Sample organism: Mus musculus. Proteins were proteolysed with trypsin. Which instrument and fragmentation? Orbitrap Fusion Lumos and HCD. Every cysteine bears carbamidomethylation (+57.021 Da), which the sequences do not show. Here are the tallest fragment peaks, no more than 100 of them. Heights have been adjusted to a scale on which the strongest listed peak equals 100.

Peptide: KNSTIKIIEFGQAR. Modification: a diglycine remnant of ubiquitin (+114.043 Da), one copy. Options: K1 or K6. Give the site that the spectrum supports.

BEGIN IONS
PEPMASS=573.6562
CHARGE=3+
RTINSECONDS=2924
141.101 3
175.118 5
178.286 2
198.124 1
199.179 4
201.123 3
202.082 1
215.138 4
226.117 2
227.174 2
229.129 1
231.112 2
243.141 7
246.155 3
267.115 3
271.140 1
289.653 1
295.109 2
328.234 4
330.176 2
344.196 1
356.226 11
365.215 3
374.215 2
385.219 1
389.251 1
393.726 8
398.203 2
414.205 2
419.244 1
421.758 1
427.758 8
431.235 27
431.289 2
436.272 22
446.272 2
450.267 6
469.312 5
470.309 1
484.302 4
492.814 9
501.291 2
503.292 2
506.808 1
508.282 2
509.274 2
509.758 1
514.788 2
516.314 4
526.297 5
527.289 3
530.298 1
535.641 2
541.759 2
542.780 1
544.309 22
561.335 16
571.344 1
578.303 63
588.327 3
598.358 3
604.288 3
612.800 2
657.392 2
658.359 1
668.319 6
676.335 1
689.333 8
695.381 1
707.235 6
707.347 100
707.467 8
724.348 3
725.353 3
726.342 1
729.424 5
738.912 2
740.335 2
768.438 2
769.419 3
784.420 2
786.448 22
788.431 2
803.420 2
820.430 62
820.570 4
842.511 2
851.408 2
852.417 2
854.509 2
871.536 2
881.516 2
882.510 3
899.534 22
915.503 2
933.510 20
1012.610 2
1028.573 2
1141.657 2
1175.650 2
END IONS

K6 is the modified position, so the peptide reads KNSTIK[+114.0429]IIEFGQAR. Ion(s) b2 at 243.141, b5 at 544.309 and y9²⁺ at 588.327: match for K6, no match for K1.

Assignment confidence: 99%
Marked peaks: 175.118 = y1; 246.155 = y2; 374.215 = y3; 431.235 = y4; 578.303 = y5; 289.653 = y5²⁺; 707.347 = y6; 820.430 = y7; 933.510 = y8; 1175.650 = y9; 588.327 = y9²⁺; 738.912 = y12²⁺; 243.141 = b2; 330.176 = b3; 544.309 = b5; 786.448 = b6; 393.726 = b6²⁺; 899.534 = b7; 450.267 = b7²⁺; 1012.610 = b8; 506.808 = b8²⁺; 1141.657 = b9; 229.129 = y2-NH3; 689.333 = y6-H2O; 915.503 = y8-H2O; 226.117 = b2-NH3; 414.205 = b4-NH3; 526.297 = b5-H2O; 527.289 = b5-NH3; 768.438 = b6-H2O; 769.419 = b6-NH3; 385.219 = b6-NH3²⁺; 881.516 = b7-H2O; 882.510 = b7-NH3; 516.314 = a5; 871.536 = a7; 199.179 = int(II-CO); 202.082 = int(NS); 215.138 = int(TI); 227.174 = int(II); 328.234 = int(IK[+114.0429]-CO); 356.226 = int(IK[+114.0429]); 469.312 = int(IK[+114.0429]I); 598.358 = int(K[+114.0429]IIE)